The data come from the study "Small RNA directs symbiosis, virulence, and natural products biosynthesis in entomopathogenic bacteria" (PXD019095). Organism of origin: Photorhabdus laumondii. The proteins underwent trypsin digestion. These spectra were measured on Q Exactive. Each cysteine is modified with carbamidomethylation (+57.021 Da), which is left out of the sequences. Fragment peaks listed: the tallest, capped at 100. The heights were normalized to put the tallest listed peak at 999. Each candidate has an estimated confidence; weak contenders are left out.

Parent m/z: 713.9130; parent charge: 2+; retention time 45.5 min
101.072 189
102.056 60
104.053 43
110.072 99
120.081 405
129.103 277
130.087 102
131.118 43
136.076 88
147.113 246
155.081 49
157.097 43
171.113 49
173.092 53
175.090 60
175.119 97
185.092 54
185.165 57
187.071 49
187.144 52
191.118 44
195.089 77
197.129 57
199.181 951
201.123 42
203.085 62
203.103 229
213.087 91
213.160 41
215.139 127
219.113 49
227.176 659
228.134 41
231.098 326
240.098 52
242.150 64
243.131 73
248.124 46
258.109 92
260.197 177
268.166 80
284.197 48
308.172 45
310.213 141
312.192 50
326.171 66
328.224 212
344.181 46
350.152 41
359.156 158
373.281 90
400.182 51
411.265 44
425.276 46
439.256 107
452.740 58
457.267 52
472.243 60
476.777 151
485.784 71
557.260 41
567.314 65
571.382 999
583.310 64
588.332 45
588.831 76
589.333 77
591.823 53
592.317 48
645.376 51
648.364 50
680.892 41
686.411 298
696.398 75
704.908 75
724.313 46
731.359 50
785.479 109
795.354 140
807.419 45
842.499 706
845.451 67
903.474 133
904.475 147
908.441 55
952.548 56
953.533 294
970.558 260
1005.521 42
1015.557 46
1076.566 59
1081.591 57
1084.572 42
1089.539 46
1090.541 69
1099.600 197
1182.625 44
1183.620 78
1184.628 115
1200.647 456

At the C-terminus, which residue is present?
K, lysine.

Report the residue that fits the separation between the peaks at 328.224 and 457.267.
The gap is 129.043, which matches glutamate (E), residue mass 129.043.

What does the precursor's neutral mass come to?
1425.811 Da, found by subtracting 1.00728 from the m/z and multiplying the difference by 2.

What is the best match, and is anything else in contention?
LLTEQGVDPTLLK
Assignment confidence: 99%

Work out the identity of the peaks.
147.113,y1
260.197,y2
373.281,y3
571.382,y5
686.411,y6
785.479,y7
842.499,y8
970.558,y9
485.784,y9(2+)
1099.600,y10
1200.647,y11
227.176,b2
328.224,b3
457.267,b4
129.103,y1-18
130.087,y1-17
952.548,y9-18
953.533,y9-17
476.777,y9-18(2+)
1081.591,y10-18
1183.620,y11-17
591.823,y11-18(2+)
592.317,y11-17(2+)
648.364,y12-18(2+)
310.213,b3-18
439.256,b4-18
567.314,b5-18
199.181,a2
704.908,parent-18(2+)
157.097,int. GV
185.092,int. DP-28
187.144,int. LT-28
197.129,int. LT-18
203.103,int. TE-28
213.087,int. DP
215.139,int. LT
231.098,int. TE
240.098,int. EQ-18
258.109,int. EQ
312.192,int. PTL
326.171,int. LTE-18
344.181,int. LTE
359.156,int. TEQ
400.182,int. QGVD
425.276,int. PTLL
472.243,int. LTEQ
101.072,immonium Q
102.056,immonium E

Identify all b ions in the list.
b2, b3 and b4.

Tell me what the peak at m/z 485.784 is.
m/z 485.784 is y9(2+): the last 9 residues (QGVDPTLLK), charge 2+.